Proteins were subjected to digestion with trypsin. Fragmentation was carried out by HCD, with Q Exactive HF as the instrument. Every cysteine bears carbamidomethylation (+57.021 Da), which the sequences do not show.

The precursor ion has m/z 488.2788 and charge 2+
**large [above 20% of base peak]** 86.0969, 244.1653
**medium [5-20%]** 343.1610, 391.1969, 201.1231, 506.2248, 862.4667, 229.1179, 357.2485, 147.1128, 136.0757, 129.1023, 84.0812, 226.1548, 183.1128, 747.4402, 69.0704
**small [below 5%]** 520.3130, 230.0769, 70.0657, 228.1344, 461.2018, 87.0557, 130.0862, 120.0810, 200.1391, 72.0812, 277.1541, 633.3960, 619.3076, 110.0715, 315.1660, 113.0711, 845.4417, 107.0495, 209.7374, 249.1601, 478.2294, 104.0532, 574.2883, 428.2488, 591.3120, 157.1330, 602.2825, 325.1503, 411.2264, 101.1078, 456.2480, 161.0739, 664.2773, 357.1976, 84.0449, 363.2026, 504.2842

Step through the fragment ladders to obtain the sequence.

With m/z 488.2788 and charge 2+, the precursor has a neutral mass of 974.543 Da.

From the C-terminus, the y series, with water plus one proton (19.018) as its origin:
y1 147.1128: +128.0950 = K
y2 244.1653: +97.0525 = P
y3 357.2485: +113.0832 = L/I
y4 520.3130: +163.0645 = Y
y5 633.3960: +113.0830 = L/I
y6 747.4402: +114.0442 = N
y7 862.4667: +115.0265 = D
Last y ion to whole peptide (MH+): 113.08 = L/I

Reading from the N-terminal end, the b series starts at a proton (1.007):
b2 229.1179: +228.1106 = tentatively D + L/I, or E + V, or M + P, order unknown
b3 343.1610: +114.0431 = N
b4 456.2480: +113.0870 = L/I
b5 619.3076: +163.0596 = Y
Delta (MH+ - H2O - last b): 338.23 = an unresolved gap

Match = IDNLYLPK, mass (calc.) = 974.544 Da. Caveat: nothing in these steps tells L from I.

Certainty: 0.99
Fragment matches: {"y1": 147.1128, "y2": 244.1653, "y3": 357.2485, "y4": 520.3130, "y5": 633.3960, "y6": 747.4402, "y7": 862.4667, "b2": 229.1179, "b3": 343.1610, "b4": 456.2480, "b5": 619.3076, "y1-H2O": 129.1023, "y1-NH3": 130.0862, "y2-H2O": 226.1548, "y7-NH3": 845.4417, "b3-H2O": 325.1503, "b5-NH3": 602.2825, "a2": 201.1231, "a3": 315.1660, "a4": 428.2488, "a5": 591.3120, "int(NL-CO)": 200.1391, "int(NL)": 228.1344, "int(DN)": 230.0769, "int(LY-CO)": 249.1601, "int(LY)": 277.1541, "int(NLY)": 391.1969, "int(NLYL)": 504.2842, "int(DNLY)": 506.2248, "immonium P": 70.0657, "immonium K-NH3": 84.0812, "immonium L/I": 86.0969, "immonium N": 87.0557, "immonium K": 101.1078, "immonium Y": 136.0757}